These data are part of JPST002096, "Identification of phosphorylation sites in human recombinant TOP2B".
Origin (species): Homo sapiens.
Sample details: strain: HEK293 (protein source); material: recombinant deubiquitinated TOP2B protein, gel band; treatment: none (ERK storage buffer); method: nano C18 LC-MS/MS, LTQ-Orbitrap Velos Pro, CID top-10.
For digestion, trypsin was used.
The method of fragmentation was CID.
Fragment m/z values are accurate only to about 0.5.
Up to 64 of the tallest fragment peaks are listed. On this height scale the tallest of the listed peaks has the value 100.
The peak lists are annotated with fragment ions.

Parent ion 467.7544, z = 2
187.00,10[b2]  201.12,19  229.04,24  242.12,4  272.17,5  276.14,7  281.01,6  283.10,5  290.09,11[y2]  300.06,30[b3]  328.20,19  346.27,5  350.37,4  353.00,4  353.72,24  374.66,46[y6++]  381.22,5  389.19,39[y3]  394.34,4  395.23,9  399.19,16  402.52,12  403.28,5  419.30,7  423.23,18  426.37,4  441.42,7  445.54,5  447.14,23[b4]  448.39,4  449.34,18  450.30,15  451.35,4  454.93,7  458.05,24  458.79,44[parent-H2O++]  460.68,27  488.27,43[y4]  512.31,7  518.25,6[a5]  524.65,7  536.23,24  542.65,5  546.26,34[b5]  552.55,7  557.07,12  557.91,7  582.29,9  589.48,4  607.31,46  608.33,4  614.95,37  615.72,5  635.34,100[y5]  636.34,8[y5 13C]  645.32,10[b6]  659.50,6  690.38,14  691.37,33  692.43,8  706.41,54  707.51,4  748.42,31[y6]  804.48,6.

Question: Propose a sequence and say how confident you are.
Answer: GEIFVVDR
Chance of being right: 0.90
Lower-ranked matches: DIVALM(ox)TR, 0.05
More than one peptide fits the precursor and some of the fragments.

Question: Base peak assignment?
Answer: The ion observed at m/z 635.34 is y5. It represents the last 5 residues (FVVDR), charge 1+.

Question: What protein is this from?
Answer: DNA topoisomerase 2-beta (TOP2B, Q02880), residues 932 to 939.

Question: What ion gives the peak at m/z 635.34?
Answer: For m/z 635.34, the assignment is y5: the last 5 residues (FVVDR), charge 1+.